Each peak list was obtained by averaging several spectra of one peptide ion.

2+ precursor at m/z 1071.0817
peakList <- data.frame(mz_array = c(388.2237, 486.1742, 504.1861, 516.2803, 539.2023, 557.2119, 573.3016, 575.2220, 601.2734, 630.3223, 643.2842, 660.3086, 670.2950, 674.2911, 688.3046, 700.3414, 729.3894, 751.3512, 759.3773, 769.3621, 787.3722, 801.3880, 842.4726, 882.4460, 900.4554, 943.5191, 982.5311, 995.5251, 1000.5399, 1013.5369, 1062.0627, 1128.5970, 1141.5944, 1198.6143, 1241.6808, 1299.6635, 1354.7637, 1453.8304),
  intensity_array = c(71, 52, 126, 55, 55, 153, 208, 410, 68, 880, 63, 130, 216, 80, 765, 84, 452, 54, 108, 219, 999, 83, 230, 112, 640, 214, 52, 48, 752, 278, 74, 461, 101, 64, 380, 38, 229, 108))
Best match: SSAEEALVILQGTLVGGQNVR - 99%
Theoretical neutral mass: 2140.1488 Da | Bond coverage: 14 of 20 | Order taken from the database: S1-E5, N19-R21
Peak labels: 388.2237 is y3; 516.2803 is y4; 573.3016 is y5; 630.3223 is y6; 729.3894 is y7; 842.4726 is y8; 943.5191 is y9; 1000.5399 is y10; 1128.5970 is y11; 1241.6808 is y12; 1354.7637 is y13; 1453.8304 is y14; 504.1861 is b5; 575.2220 is b6; 688.3046 is b7; 787.3722 is b8; 900.4554 is b9; 1013.5369 is b10; 1141.5944 is b11; 1198.6143 is b12; 1299.6635 is b13; 982.5311 is y10-H2O; 486.1742 is b5-H2O; 557.2119 is b6-H2O; 670.2950 is b7-H2O; 769.3621 is b8-H2O; 882.4460 is b9-H2O; 995.5251 is b10-H2O; 660.3086 is a7; 759.3773 is a8; 1062.0627 is p-H2O++

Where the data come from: The sample comes from Zea mays. Peptide fragmentation: CID.